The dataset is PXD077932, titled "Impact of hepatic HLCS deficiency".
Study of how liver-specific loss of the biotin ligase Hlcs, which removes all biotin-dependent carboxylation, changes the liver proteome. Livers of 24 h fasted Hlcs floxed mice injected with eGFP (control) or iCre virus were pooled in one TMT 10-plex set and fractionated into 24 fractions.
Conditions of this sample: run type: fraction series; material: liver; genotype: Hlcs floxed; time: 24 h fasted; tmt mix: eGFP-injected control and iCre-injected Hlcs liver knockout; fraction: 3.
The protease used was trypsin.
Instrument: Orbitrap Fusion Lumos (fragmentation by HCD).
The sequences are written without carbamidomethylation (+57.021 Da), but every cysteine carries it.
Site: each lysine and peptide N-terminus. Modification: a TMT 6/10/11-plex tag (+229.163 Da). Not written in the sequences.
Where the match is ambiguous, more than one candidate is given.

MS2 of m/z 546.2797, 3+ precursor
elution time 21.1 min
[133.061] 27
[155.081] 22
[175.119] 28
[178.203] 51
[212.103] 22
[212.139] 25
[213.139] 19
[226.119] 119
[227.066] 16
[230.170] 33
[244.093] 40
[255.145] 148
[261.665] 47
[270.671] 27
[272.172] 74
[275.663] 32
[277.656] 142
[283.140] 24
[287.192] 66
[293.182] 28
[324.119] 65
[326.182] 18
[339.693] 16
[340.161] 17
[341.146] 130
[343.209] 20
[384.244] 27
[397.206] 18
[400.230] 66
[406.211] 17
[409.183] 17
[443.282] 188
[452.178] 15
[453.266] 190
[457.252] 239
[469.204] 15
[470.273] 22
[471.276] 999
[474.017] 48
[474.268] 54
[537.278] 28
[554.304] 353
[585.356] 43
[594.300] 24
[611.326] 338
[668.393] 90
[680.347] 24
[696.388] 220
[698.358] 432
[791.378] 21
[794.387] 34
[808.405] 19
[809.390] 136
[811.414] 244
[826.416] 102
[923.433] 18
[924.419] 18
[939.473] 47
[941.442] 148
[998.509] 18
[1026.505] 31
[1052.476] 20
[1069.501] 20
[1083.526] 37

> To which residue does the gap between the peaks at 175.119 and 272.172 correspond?
Observed 97.053, residue mass 97.053, matched to proline (P).

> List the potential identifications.
* GPSPQDQSGPGGAPR 99%

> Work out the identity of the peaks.
471.276: b3
698.358: y8
554.304: y6
611.326: y7
811.414: b6
457.252: y5
696.388: b5
453.266: b3-H2O
443.282: a3
255.145: y2-NH3
941.442: y10
277.656: y6²⁺
809.390: y9-NH3
341.146: int PQD
226.119: int PQ
826.416: y9
668.393: a5
272.172: y2
287.192: b1
400.230: y4
939.473: b7
244.093: int QD
1083.526: b9
794.387: b6-NH3
230.170: intact tag
1026.505: b8
537.278: y6-NH3
175.119: y1
384.244: b2
283.140: int PGGA
680.347: y8-H2O
594.300: y7-NH3
155.081: int GP
212.103: int GPG
343.209: y3
1052.476: y11-NH3
1069.501: y11
808.405: y9-H2O
923.433: y10-H2O
326.182: y3-NH3
998.509: a8
924.419: y10-NH3
469.204: int PQDQ

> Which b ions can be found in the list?
b1, b2, b3, b5, b6, b7, b8 and b9.

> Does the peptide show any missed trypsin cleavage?
It has none.

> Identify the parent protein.
Putative lipid scramblase CLPTM1 (Clptm1, Q8VBZ3), residues 76 to 90.